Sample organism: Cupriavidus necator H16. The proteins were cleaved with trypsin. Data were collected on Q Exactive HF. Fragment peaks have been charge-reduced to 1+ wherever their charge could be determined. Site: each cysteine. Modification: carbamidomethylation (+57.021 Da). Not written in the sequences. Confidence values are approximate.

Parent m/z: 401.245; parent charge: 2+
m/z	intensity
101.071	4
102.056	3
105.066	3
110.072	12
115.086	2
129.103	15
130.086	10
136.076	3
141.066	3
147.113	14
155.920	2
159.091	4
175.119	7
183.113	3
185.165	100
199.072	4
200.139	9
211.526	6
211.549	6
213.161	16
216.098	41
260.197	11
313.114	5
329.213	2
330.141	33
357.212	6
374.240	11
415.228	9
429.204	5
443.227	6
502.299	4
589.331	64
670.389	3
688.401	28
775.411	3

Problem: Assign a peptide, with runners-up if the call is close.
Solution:
1. IVSQNIK: very strong

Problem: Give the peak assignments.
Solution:
  147.11 y1
  260.20 y2
  374.24 y3
  502.30 y4
  589.33 y5
  688.40 y6
  213.16 b2
  129.10 y1-18
  130.09 y1-17
  357.21 y3-17
  670.39 y6-18
  185.17 a2
  216.10 int. SQ
  330.14 int. SQN
  443.23 int. SQNI
  101.07 imm Q

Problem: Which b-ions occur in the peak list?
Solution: b2.